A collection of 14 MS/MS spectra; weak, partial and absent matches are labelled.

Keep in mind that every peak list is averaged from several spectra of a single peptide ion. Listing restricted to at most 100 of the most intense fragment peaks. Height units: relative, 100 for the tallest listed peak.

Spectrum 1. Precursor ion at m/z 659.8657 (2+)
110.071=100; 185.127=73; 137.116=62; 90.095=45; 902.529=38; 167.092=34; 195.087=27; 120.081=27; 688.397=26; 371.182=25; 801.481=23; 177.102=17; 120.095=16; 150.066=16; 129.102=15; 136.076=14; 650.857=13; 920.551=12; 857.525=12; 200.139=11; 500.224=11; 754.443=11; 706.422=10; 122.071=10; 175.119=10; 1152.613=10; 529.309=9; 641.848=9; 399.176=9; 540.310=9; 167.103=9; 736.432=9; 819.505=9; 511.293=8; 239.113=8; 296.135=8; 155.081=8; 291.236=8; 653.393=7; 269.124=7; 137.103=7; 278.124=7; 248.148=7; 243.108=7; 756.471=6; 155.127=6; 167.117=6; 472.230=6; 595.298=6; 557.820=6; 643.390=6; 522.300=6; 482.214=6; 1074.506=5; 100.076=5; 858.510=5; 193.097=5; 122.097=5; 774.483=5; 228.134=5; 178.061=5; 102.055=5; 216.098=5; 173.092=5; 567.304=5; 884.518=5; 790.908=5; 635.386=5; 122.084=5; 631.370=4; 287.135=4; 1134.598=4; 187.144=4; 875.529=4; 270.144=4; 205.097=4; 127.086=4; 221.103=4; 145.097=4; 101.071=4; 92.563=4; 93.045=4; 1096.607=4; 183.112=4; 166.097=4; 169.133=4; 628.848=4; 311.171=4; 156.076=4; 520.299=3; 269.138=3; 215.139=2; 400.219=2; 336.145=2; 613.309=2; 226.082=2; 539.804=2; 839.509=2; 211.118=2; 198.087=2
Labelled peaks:
y1 185.127
y6 706.422
y7 819.505
y8 920.551
y9(2+) 529.309
y10(2+) 557.820
b2 205.097
b4 399.176
b5 500.224
b6 613.309
b11 1134.598
y1-H2O 167.117
y9-H2O(2+) 520.299
b5-H2O 482.214
b6-H2O 595.298
a2 177.102
a4 371.182
a5 472.230
precursor-H2O(2+) 650.857
int. GNA 243.108
int. GHT-H2O 278.124
int. GHT 296.135
immonium H 110.071
immonium F 120.081
Top candidate: GFGHTLGNALR(+10.01)R(+10.01) - 99%
Theoretical neutral mass: 1317.7169 Da
Organism: Escherichia coli

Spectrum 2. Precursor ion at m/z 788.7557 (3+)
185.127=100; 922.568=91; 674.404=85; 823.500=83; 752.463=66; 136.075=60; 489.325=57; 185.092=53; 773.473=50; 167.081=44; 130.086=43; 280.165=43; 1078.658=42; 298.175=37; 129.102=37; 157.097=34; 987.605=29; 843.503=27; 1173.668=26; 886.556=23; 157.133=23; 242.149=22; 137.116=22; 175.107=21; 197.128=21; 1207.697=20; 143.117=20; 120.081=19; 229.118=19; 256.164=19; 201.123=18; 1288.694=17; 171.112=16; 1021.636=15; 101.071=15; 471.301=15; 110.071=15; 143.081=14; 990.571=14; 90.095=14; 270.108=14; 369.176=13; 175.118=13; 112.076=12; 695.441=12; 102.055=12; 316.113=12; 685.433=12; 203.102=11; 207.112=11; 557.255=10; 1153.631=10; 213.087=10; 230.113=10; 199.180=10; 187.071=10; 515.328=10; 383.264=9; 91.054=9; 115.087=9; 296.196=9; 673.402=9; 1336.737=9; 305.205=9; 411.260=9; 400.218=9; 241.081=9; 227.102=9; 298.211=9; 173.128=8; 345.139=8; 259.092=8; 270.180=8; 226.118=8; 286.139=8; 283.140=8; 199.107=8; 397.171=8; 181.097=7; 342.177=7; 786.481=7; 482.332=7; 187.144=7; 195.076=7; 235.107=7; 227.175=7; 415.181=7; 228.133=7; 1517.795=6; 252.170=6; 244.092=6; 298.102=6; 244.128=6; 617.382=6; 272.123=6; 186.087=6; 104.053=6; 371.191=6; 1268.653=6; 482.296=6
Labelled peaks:
y1 185.127
y4 489.325
y5 617.382
y6 674.404
y7 773.473
y8 886.556
y9 987.605
y11 1173.668
y12 1288.694
y14 1517.795
b2 203.102
b2-H2O 185.092
b4-H2O 369.176
a2 175.107
int. LVG 270.180
int. PSI-H2O 280.165
int. GQP 283.140
int. TPS 286.139
int. PSI 298.175
int. IIA 298.211
int. PAK(+8.01) 305.205
int. TQD 345.139
int. PSII 411.260
int. PSIIA 482.296
immonium Q 101.071
immonium E 102.055
immonium Y 136.075
Top candidate: TTPSIIAYTQDGETLVGQPAK(+8.01)R(+10.01) - 99%
Theoretical neutral mass: 2363.2452 Da
Organism: Escherichia coli

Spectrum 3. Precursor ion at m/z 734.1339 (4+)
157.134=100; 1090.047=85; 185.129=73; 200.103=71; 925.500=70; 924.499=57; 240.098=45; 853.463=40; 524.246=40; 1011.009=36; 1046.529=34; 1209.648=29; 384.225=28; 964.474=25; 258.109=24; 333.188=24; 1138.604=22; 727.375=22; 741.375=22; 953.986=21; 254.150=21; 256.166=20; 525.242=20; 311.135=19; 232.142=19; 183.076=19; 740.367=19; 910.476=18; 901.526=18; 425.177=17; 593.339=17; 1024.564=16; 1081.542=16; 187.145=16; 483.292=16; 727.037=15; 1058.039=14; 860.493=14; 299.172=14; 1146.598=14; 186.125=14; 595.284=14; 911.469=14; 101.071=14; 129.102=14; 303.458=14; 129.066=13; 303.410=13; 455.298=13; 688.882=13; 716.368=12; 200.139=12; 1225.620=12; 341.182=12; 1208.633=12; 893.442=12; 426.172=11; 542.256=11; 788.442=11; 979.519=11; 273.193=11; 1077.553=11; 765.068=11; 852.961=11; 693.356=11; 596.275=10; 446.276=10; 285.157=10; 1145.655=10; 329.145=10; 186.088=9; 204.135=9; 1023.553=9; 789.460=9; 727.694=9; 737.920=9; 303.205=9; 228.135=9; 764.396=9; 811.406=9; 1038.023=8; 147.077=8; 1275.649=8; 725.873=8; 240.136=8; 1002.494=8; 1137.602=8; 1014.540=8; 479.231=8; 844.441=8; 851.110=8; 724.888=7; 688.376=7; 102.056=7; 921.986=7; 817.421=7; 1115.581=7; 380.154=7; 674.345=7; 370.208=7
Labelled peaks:
y2 204.135
y3 303.205
y6 693.356
y7 764.396
y8 893.442
y9 964.474
y10 1077.553
y13(2+) 688.376
y14(2+) 737.920
y15(2+) 788.442
y16(2+) 852.961
y17(2+) 910.476
y18(2+) 953.986
y19(2+) 1011.009
y19(3+) 674.345
y20(2+) 1046.529
y21(2+) 1090.047
y21(3+) 727.037
y22(2+) 1146.598
y24(2+) 1225.620
y24(3+) 817.421
y28(4+) 716.368
b2 185.129
b3 256.166
y1-H2O 129.102
y2-H2O 186.125
y16-NH3(2+) 844.441
y18-CH4SO(2+) 921.986
y19-NH3(2+) 1002.494
y20-CH4SO(2+) 1014.540
y20-NH3(2+) 1038.023
y21-CH4SO(2+) 1058.039
y21-NH3(2+) 1081.542
y22-H2O(2+) 1137.602
a2 157.134
immonium E 102.056
y21(3+) isotope 727.375
Top candidate: AIAQ(+0.98)VGTISANSDETVGKLIAEAM(+15.99)DKVGK - 85%; else AIAQVGTISAN(+0.98)SDETVGKLIAEAM(+15.99)DKVGK - 10%
The doubt is over which residue is modified.
Theoretical neutral mass: 2932.5063 Da
Organism: Escherichia coli

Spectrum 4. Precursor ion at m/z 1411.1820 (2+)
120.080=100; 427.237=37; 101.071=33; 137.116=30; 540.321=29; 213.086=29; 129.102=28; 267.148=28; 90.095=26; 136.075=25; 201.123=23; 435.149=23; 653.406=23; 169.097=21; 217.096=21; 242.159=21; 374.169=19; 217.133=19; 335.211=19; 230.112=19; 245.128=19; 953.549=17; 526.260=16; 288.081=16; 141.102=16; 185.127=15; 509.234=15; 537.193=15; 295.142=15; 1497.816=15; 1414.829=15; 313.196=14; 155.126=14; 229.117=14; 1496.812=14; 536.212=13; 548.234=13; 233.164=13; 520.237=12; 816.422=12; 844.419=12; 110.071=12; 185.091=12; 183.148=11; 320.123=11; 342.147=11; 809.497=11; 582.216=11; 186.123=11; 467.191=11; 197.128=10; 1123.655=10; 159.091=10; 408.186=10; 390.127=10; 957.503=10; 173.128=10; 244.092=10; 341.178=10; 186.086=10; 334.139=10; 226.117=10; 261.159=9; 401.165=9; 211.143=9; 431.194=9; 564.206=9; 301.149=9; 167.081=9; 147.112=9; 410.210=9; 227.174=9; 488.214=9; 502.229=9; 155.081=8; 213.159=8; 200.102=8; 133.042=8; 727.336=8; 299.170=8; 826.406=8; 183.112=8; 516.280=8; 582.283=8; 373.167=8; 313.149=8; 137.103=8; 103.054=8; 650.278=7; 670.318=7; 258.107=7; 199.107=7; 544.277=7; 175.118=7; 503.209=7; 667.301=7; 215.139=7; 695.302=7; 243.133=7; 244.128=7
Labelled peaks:
b2 295.142
b4 467.191
b5 582.216
b6 695.302
y5-NH3 516.280
b5-H2O 564.206
a2 267.148
a6 667.301
immonium Q 101.071
immonium F 120.080
Top candidate: FFGDDLPDQPAQPF(+0.98)EGLGSGVIINASK(+0.98) - 60%

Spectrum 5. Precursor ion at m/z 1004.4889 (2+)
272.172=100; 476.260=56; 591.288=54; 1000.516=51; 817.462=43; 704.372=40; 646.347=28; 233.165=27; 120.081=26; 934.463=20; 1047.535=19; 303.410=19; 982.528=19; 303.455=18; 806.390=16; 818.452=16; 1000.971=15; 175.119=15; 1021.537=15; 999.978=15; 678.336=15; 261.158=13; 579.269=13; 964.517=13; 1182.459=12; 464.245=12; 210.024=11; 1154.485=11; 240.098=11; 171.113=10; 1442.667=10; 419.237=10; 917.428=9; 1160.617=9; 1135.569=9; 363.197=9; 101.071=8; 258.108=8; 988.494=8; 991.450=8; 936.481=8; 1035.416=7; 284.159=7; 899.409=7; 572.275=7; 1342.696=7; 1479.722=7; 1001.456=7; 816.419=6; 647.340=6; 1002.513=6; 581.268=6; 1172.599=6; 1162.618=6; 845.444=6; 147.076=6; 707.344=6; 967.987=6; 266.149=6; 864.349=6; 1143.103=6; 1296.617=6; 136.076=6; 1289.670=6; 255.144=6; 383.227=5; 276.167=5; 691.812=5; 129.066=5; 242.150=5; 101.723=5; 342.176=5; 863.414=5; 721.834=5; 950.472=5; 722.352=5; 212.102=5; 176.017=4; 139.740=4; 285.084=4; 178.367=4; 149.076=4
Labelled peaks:
y1 175.119
y2 272.172
y3 419.237
y4 476.260
y5 591.288
y6 704.372
y7 817.462
y8 964.517
y9 1021.537
y10 1135.569
y11(2+) 646.347
b16(2+) 917.428
y2-NH3 255.144
int. FL-CO 233.165
int. QE-H2O 240.098
int. QE 258.108
int. FL 261.158
immonium Q 101.071
immonium F 120.081
y7 isotope 818.452
Top candidate: IAQEDC(+57.02)RNGFLLDGFPR - 98%
Theoretical neutral mass: 2006.9632 Da
Organism: Escherichia coli

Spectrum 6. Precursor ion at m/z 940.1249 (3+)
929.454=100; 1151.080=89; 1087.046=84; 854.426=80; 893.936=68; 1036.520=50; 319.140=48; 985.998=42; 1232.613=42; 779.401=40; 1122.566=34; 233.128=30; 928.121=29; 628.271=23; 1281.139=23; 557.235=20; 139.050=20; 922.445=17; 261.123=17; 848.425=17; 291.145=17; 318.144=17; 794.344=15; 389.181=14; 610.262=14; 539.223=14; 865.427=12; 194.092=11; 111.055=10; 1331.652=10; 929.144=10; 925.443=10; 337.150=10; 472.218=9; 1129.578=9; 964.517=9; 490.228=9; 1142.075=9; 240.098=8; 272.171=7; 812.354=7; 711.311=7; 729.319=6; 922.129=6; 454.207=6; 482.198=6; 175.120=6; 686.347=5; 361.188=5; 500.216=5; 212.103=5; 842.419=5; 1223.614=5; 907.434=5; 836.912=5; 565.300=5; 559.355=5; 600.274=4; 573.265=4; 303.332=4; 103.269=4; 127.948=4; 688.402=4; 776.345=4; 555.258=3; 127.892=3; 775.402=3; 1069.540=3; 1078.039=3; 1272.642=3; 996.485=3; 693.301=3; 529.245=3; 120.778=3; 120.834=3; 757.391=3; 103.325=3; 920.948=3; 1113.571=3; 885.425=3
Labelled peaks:
y1 175.120
y5 559.355
y6 688.402
y10 1129.578
y10(2+) 565.300
y14(2+) 779.401
y15(2+) 836.912
y16(2+) 865.427
y18(2+) 929.454
y19(2+) 985.998
y20(2+) 1036.520
y21(2+) 1087.046
y22(2+) 1122.566
y23(2+) 1151.080
y24(2+) 1232.613
y25(2+) 1281.139
y25(3+) 854.426
y26(2+) 1331.652
b19(2+) 893.936
y18-NH3(2+) 920.948
y21-H2O(2+) 1078.039
y22-H2O(2+) 1113.571
y23-H2O(2+) 1142.075
y24-H2O(2+) 1223.614
y25-NH3(2+) 1272.642
b2-H2O 139.050
b3-H2O 240.098
b4-H2O 337.150
b5-H2O 500.216
b6-H2O 557.235
b7-H2O 628.271
b8-H2O 729.319
b19-NH3(2+) 885.425
int. PY-CO 233.128
int. PY 261.123
int. PYG 318.144
int. PYGA 389.181
int. PYGAT 490.228
Top candidate: (+42.01)-GGTPYGATTIAGGDGSRQPSQEELSIAR - 99%
Theoretical neutral mass: 2817.3529 Da
Organism: Escherichia coli

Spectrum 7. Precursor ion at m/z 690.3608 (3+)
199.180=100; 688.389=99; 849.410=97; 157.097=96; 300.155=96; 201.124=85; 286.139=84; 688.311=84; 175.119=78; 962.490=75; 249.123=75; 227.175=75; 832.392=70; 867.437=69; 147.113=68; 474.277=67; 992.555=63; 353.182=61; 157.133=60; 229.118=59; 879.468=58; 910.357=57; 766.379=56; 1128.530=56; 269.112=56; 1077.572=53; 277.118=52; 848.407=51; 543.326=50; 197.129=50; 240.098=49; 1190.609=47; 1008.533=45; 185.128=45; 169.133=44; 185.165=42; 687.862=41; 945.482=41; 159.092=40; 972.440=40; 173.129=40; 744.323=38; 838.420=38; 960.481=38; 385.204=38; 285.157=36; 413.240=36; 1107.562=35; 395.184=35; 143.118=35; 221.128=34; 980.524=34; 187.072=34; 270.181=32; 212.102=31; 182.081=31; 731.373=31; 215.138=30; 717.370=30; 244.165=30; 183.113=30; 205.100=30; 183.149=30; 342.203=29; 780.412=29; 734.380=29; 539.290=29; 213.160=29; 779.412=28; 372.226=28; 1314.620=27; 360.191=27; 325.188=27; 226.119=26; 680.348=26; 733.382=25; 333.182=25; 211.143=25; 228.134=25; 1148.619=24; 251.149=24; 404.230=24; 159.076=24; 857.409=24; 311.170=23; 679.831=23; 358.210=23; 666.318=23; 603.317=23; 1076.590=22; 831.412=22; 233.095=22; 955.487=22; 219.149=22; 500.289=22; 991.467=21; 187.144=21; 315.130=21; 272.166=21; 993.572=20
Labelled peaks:
y1 147.113
y4 543.326
y4(2+) 272.166
b8 1008.533
b8-NH3 991.467
a8 980.524
immonium W 159.092
Top candidate: IYGKWFNVAVGSTCPWLK - 60%

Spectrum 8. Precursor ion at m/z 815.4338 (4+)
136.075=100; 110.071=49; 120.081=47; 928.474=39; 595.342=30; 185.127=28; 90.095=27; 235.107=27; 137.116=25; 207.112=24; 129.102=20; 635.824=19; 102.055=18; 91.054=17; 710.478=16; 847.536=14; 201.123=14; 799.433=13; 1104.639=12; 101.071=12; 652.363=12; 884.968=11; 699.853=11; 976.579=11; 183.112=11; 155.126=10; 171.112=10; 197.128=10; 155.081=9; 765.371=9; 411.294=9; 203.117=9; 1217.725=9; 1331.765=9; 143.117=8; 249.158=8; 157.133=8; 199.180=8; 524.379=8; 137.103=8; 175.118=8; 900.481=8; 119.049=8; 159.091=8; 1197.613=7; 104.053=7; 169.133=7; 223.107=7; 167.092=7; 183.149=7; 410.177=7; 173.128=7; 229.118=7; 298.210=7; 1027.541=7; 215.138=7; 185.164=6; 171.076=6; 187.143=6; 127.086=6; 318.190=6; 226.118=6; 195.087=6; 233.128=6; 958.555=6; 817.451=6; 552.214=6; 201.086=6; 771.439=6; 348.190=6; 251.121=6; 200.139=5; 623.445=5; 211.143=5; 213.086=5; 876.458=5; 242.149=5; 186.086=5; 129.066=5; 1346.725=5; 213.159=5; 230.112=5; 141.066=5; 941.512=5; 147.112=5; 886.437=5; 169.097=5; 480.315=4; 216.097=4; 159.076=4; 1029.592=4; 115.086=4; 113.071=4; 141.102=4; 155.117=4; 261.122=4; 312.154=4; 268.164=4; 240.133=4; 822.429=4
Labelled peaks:
y1 185.127
y2 298.210
y3 411.294
y4 524.379
y5 623.445
y6 710.478
y7 847.536
y8 976.579
y9 1104.639
y10 1217.725
y11 1331.765
y16(2+) 884.968
y17(2+) 941.512
b4 480.315
y16-NH3(2+) 876.458
b2-NH3 249.158
b11-NH3 1197.613
immonium Q 101.071
immonium E 102.055
immonium H 110.071
immonium F 120.081
immonium Y 136.075
Top candidate: VR(+10.01)LTNGFEVTSYIGGEGHNLQEHSVILIR(+10.01) - 99%
Theoretical neutral mass: 3257.7060 Da
Organism: Escherichia coli

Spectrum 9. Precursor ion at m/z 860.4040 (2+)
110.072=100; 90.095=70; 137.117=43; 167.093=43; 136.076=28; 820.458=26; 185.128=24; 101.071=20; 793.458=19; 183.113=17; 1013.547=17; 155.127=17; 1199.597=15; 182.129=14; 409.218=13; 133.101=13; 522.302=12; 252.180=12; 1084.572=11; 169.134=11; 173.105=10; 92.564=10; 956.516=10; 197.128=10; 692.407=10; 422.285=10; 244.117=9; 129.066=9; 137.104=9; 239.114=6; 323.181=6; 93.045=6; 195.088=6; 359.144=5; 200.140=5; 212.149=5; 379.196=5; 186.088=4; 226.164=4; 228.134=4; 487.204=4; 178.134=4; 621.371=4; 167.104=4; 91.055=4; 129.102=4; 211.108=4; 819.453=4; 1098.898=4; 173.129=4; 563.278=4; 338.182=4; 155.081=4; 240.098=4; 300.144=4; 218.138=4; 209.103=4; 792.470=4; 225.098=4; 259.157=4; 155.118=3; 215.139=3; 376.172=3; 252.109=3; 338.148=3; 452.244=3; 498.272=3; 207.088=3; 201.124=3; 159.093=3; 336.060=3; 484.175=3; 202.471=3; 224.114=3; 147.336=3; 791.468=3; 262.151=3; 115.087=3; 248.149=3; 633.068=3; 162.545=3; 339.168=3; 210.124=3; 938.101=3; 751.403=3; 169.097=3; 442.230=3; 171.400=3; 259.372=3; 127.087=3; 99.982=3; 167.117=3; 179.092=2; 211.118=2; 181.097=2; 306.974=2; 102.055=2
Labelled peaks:
y7(2+) 442.230
immonium H 110.072
immonium Y 136.076
Top candidate: MAK(+100.02)DAGYTAVISHR(+100.02) - 60%

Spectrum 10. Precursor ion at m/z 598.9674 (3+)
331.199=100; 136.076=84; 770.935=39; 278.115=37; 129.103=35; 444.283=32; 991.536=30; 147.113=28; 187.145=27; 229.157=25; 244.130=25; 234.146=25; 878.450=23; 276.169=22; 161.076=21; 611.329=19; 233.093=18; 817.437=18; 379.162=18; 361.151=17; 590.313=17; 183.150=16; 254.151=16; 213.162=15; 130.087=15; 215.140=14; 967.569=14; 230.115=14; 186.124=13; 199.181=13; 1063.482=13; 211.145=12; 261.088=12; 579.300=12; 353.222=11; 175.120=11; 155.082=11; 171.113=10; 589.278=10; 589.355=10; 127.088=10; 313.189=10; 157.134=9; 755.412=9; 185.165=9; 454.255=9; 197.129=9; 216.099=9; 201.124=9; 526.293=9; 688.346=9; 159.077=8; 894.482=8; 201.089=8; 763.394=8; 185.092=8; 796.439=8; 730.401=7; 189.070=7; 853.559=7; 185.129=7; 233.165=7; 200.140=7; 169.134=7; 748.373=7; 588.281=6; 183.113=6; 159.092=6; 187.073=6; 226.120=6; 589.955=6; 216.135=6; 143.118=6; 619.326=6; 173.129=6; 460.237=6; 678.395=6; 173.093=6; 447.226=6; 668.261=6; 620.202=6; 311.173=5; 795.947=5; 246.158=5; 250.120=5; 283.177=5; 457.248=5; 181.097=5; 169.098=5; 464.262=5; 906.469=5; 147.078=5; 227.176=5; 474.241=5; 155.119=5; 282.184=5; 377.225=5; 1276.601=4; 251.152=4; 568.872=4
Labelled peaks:
y1 147.113
y2 234.146
y3 331.199
y4 444.283
b2 278.115
b3 379.162
y1-H2O 129.103
y1-NH3 130.087
y2-H2O 216.135
y3-H2O 313.189
y9-NH3(2+) 457.248
b2-NH3 261.088
b3-H2O 361.151
b4-H2O 474.241
b6-H2O 588.281
a2 250.120
immonium Y 136.076
Top candidate: YNTLGGVC(+57.02)LNVGCIPSK - 90%
Theoretical neutral mass: 1793.8804 Da
Organism: Escherichia coli

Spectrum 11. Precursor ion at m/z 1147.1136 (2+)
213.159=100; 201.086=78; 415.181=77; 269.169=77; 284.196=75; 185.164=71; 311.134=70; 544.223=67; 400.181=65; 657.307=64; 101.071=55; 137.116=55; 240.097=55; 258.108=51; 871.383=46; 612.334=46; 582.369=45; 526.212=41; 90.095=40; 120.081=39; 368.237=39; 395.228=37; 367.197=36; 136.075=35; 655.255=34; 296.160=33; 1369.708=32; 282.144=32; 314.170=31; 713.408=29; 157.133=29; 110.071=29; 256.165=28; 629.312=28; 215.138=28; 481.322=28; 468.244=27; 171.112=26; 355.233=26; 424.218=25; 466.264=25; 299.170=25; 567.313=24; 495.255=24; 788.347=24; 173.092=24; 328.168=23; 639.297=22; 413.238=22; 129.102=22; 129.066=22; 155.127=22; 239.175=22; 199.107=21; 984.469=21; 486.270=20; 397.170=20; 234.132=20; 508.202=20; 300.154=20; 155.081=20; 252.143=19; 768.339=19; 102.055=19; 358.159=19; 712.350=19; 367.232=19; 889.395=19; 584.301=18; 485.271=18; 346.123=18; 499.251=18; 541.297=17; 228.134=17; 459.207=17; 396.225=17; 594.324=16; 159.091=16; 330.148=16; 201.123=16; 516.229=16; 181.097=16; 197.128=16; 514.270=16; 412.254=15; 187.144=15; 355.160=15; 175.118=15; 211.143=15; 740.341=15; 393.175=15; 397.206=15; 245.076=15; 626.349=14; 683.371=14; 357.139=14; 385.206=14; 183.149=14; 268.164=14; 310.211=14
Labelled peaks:
y1 155.127
y2 269.169
y3 368.237
y4 481.322
y5 582.369
y6 713.408
y12 1369.708
b2 213.159
b3 284.196
b4 413.238
b5 541.297
b6 612.334
y1-H2O 137.116
y2-NH3 252.143
b4-H2O 395.228
b6-H2O 594.324
a2 185.164
int. ALA 256.165
int. PTT-H2O 282.144
int. LAE-H2O 296.160
int. PTT 300.154
int. LAE 314.170
int. TDE 346.123
int. DEL 358.159
int. AEQA 400.181
int. PTTD 415.181
int. TDEL 459.207
int. PTTDE 544.223
int. PTTDEL 657.307
immonium Q 101.071
immonium E 102.055
b4-H2O isotope 396.225
Top candidate: VLAEQALAQPTTDELMTLVNK(+8.01) - 99%
Theoretical neutral mass: 2292.2126 Da
Organism: Escherichia coli

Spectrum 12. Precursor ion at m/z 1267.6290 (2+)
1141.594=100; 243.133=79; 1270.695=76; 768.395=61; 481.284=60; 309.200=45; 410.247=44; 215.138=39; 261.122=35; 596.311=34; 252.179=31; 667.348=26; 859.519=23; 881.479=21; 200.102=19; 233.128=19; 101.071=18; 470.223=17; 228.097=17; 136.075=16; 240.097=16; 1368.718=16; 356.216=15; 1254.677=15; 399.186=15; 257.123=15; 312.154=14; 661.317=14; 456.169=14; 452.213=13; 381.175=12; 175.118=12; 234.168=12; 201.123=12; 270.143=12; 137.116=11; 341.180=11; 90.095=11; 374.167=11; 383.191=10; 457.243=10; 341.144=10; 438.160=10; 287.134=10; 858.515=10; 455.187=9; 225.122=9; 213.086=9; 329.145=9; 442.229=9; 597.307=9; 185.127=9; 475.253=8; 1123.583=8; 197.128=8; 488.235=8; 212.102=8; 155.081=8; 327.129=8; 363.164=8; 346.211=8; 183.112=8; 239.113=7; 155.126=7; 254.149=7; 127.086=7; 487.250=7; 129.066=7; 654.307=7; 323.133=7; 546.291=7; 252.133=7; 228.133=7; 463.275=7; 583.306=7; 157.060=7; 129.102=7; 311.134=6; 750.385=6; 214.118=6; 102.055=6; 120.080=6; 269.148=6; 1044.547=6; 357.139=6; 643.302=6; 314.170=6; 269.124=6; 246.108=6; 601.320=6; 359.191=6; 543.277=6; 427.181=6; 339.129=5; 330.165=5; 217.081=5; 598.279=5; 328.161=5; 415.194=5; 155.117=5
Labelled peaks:
b2 243.133
b3 356.216
b6 601.320
y5-NH3 457.243
y7-NH3 643.302
b2-H2O 225.122
b6-H2O 583.306
a2 215.138
immonium Q 101.071
immonium E 102.055
immonium Y 136.075
Top candidate: IELSSAQQTDVN(+0.98)LPYITADATGPK(+0.98) - 25%; else IELSSAQQ(+0.98)TDVNLPYITADATGPK(+0.98) - 15%; else IELSSAQ(+0.98)QTDVNLPYITADATGPK(+0.98) - 15%
The doubt is over which residue is modified.

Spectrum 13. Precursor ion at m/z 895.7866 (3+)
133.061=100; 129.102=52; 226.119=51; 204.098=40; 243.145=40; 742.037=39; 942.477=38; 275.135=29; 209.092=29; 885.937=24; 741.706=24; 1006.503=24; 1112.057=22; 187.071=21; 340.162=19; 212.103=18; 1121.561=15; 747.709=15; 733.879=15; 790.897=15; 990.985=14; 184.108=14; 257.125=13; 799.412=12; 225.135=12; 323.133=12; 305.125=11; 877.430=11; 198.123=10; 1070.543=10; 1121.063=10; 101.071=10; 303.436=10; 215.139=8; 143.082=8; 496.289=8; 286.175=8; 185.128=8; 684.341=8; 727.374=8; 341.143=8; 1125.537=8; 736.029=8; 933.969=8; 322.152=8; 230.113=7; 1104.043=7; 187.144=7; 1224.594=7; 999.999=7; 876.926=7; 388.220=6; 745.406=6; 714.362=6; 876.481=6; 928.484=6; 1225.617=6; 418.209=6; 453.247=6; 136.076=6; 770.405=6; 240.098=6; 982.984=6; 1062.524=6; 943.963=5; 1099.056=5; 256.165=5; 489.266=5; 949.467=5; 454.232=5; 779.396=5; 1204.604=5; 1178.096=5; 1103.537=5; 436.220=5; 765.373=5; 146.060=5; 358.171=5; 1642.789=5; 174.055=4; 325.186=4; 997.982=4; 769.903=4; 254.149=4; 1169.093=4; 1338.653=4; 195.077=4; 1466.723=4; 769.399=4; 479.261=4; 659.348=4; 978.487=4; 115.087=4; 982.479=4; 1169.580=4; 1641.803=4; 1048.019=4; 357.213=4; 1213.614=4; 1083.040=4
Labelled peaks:
y1 133.061
y2 204.098
y3 275.135
y4 388.220
y5 489.266
b2 243.145
b5 496.289
b6 659.348
b18(2+) 1099.056
y2-NH3 187.071
y3-H2O 257.125
y7-H2O 727.374
b2-H2O 225.135
b2-NH3 226.119
b5-NH3 479.261
int. PGV 254.149
int. IAA 256.165
int. TIA 286.175
int. QQT-H2O 340.162
int. TIAA 357.213
int. QQT 358.171
int. NW(+3.99)I 418.209
immonium Q 101.071
immonium Y 136.076
Top candidate: NKPGVYTKVC(+57.02)NYVNW(+3.99)IQQTIAAN - 90%
Theoretical neutral mass: 2684.3381 Da

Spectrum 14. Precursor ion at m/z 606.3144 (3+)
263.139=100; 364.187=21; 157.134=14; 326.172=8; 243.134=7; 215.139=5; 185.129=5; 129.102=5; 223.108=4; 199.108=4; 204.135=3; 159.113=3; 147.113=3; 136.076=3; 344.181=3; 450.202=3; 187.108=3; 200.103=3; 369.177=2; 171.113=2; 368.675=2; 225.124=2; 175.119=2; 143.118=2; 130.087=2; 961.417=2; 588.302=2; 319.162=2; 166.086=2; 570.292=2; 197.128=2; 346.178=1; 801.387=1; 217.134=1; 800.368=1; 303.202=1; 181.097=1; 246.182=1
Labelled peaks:
y1 147.113
y2 204.135
y3 303.202
b2 185.129
y1-H2O 129.102
y1-NH3 130.087
y2-NH3 187.108
a2 157.134
Top candidate: AIAQVGTIS(+56.03)ANSDETVGK - 60%

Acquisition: The sample was obtained from Escherichia coli. Fragmentation was done with HCD.